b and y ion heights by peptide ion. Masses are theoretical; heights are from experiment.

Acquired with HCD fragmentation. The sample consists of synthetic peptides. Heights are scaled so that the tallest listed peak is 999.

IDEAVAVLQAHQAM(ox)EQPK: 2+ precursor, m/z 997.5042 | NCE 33
(147.11 68) = y1
(229.12 130) = b2
(358.16 999) = b3
(429.20 47) = b4
(528.27 113) = b5
(599.30 179) = b6
(638.34 62) = b12++
(1275.67 84) = b12
(1493.74 77) = b14

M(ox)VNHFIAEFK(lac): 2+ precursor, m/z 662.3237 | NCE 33
(110.07 211) = imm(H)
(247.11 242) = b2
(323.14 24) = b5++
(361.15 155) = b3
(379.69 43) = b6++
(415.20 49) = b7++
(482.25 256) = y7++
(495.24 191) = y3
(498.21 245) = b4
(539.27 306) = y8++
(566.28 489) = y4
(588.81 97) = y9++
(645.28 362) = b5
(679.37 373) = y5
(758.37 393) = b6
(826.43 616) = y6
(829.40 750) = b7
(958.45 76) = b8
(963.49 999) = y7
(1077.54 474) = y8
(1176.60 43) = y9

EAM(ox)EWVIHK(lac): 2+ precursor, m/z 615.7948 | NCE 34
(110.07 223) = imm(H)
(201.09 21) = b2
(219.13 17) = y1
(356.19 999) = y2
(377.72 17) = y5++
(469.28 740) = y3
(477.16 152) = b4
(568.35 452) = y4
(663.24 34) = b5
(754.42 391) = y5

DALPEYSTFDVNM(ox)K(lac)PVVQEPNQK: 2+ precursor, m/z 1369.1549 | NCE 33
(275.17 109) = y2
(486.27 999) = y4
(743.37 254) = y6
(842.44 417) = y7
(1038.56 786) = y9
(1238.67 202) = y10

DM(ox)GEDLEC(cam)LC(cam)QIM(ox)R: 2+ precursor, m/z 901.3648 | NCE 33
(175.12 497) = y1
(263.07 999) = b2
(320.09 403) = b3
(322.15 466) = y2
(435.24 321) = y3
(449.13 331) = b4
(563.30 368) = y4
(564.16 314) = b5
(677.24 149) = b6
(806.29 91) = b7
(1353.60 194) = y10

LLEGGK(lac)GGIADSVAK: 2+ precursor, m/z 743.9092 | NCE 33
(147.11 171) = y1
(218.15 191) = y2
(227.18 442) = b2
(317.22 64) = y3
(356.22 65) = b3
(404.25 219) = y4
(413.24 24) = b4
(470.26 25) = b5
(509.28 55) = y10++
(519.28 145) = y5
(542.29 20) = b11++
(566.30 24) = y12++
(585.80 43) = b12++
(590.31 306) = y6
(630.83 49) = y13++
(687.37 20) = y14++
(703.40 71) = y7
(760.42 286) = y8
(784.42 45) = b8
(817.44 999) = y9
(1017.56 118) = y10
(1074.58 225) = y11
(1131.60 645) = y12
(1170.60 48) = b12
(1260.64 469) = y13
(1373.73 33) = y14

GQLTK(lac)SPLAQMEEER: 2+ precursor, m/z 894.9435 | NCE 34
(175.12 225) = y1
(186.09 453) = b2
(299.17 111) = b3
(304.16 112) = y2
(400.22 75) = b4
(433.20 61) = y3
(551.76 39) = y9++
(562.25 33) = y4
(693.29 77) = y5
(821.35 88) = y6
(892.38 195) = y7
(1005.47 51) = y8
(1102.52 999) = y9
(1189.55 679) = y10
(1389.67 262) = y11
(1490.72 195) = y12

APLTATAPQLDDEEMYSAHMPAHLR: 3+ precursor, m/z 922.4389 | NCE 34
(169.10 461) = b2
(175.12 297) = y1
(282.18 98) = b3
(288.20 92) = y2
(383.23 252) = b4
(425.26 65) = y3
(454.27 83) = b5
(496.30 29) = y4
(555.31 53) = b6
(591.80 31) = y10++
(593.35 999) = y5
(626.35 94) = b7
(724.39 368) = y6
(786.36 61) = y13++
(843.87 37) = y14++
(861.45 346) = y7
(932.49 182) = y8
(957.93 85) = y16++
(1019.52 384) = y9
(1021.96 34) = y17++
(1070.48 544) = y18++
(1106.00 79) = y19++
(1156.53 76) = y20++
(1182.58 298) = y10
(1192.04 57) = y21++
(1239.56 26) = b23++
(1242.57 71) = y22++
(1313.62 208) = y11
(1442.67 125) = y12
(1571.71 102) = y13
(1686.74 74) = y14
(1801.76 94) = y15
(1914.85 64) = y16

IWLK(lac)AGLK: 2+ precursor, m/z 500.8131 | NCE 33
(147.11 79) = y1
(260.20 37) = y2
(300.17 224) = b2
(317.22 143) = y3
(351.23 11) = y6++
(388.26 319) = y4
(444.27 34) = y7++
(588.37 341) = y5
(613.37 16) = b4
(701.46 999) = y6
(887.53 485) = y7

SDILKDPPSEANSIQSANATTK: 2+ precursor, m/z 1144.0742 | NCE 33
(147.11 45) = y1
(248.16 128) = y2
(316.15 999) = b3
(349.21 120) = y3
(420.25 64) = y4
(429.23 211) = b4
(534.29 142) = y5
(557.33 58) = b5
(605.33 83) = y6
(672.36 915) = b6
(692.36 144) = y7
(808.40 318) = y16++
(820.42 151) = y8
(1134.57 57) = y11
(1205.61 74) = y12
(1267.62 67) = b12
(1421.69 100) = y14
(1518.74 211) = y15
(1615.79 959) = y16

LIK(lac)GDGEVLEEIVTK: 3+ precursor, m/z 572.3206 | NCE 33
(147.11 190) = y1
(227.18 85) = b2
(248.16 380) = y2
(347.23 186) = y3
(427.29 239) = b3
(460.31 152) = y4
(589.36 272) = y5
(599.34 65) = b5
(656.36 148) = b6
(718.40 608) = y6
(785.40 286) = b7
(801.44 999) = y14++
(831.48 505) = y7
(884.47 124) = b8